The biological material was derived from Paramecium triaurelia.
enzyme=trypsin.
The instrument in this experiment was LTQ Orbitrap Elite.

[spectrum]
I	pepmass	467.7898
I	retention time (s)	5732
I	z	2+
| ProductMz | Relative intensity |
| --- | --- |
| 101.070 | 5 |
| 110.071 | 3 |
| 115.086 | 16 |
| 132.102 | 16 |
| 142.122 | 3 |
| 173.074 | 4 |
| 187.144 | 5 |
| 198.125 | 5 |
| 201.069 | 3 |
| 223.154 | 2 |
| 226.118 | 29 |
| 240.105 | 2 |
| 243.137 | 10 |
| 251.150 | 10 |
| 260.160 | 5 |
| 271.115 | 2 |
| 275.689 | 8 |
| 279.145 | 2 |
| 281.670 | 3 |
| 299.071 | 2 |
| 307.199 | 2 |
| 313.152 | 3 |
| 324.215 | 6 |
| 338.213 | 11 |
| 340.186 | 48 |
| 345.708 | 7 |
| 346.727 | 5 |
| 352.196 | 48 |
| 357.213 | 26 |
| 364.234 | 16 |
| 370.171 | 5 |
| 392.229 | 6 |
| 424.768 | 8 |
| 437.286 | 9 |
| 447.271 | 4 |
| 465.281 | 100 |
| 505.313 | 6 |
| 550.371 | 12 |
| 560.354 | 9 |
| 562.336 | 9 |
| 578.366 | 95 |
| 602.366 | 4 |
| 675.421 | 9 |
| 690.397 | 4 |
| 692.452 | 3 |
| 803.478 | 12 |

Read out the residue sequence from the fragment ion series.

The uncharged mass of the precursor at m/z 467.7898 (2+) is 933.565 Da.

The y ladder begins at 19.018 (water plus a proton) and is read from the C-terminus:
y1 132.102: +113.084 = L/I
y2 260.160: +128.058 = Q
y3 357.213: +97.053 = P
Between the last y ion and the whole peptide (MH+): 577.36 = an open gap

b series | from N-terminus | start H+ (1.007):
b(n) 352.196: +351.189 = an open gap
b(n) 465.281: +113.085 = L/I
b(n) 578.366: +113.085 = L/I
b(n) 675.421: +97.055 = P
b(n) 803.478: +128.057 = Q
MH+ minus water minus the last b ion: 113.08 = L/I

Sequence with mass gaps: (351.189 Da)LLPQL. L is written for L/I.

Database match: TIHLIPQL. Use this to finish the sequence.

TIH weighs 351.191, for the gap of 351.189.
Calculated mass 933.565 Da; observed 933.565 Da.

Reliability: 98%
Fragment matches: Imm-Q at 101.070, Imm-H at 110.071, y1 at 132.102, a2 at 187.144, PQ-28 internal at 198.125, IH-28 internal at 223.154, PQ internal at 226.118, y2-17 at 243.137, IH internal at 251.150, y2 at 260.160, b6^2+ at 338.213, y3-17 at 340.186, b3 at 352.196, y3 at 357.213, IHL internal at 364.234, a4 at 437.286, b4-18 at 447.271, b4 at 465.281, a5 at 550.371, b5-18 at 560.354, b5 at 578.366, b6 at 675.421, b7 at 803.478